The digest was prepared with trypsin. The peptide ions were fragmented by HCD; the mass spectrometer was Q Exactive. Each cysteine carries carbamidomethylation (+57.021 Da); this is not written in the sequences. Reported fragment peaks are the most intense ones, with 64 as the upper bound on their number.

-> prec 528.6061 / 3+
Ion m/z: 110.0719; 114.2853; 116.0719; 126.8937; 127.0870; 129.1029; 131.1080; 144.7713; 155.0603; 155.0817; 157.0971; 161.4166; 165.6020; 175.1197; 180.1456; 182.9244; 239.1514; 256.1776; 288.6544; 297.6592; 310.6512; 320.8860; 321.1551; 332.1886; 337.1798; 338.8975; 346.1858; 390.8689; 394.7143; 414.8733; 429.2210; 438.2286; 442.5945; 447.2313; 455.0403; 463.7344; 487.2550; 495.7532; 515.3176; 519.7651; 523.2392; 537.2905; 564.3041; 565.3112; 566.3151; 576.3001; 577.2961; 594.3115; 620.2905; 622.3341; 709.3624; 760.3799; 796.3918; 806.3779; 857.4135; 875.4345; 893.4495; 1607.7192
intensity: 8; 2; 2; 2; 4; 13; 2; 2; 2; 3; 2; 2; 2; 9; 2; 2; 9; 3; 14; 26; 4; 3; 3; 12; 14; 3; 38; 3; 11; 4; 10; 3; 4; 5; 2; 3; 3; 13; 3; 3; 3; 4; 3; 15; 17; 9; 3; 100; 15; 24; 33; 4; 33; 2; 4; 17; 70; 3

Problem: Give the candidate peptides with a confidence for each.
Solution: VRHGSGPPSSGGGLYR - very strong

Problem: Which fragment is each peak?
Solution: 110.07 imm(H); 127.09 internal-GP-CO; 155.08 internal-GP; 175.12 y1; 239.15 b2-NH3; 256.18 b2; 288.65 b6-H2O^2; 297.66 b6^2; 321.16 y2-NH3; 337.18 b7-H2O^2; 346.19 b7^2; 394.71 b8^2; 429.22 b9-H2O^2; 438.23 b9^2; 447.23 y9^2; 495.75 y10^2; 537.29 b5; 565.31 y5; 566.32 a6; 576.30 b6-H2O; 594.31 b6; 622.33 y6; 709.36 y7; 796.39 y8; 893.45 y9

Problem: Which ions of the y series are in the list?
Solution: y1, y5, y6, y7, y8, y9 and y10.

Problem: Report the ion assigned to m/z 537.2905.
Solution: Identity of m/z 537.2905: b5 - the first 5 residues (VRHGS), charge 1+.

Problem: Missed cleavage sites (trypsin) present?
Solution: 1, namely after R2.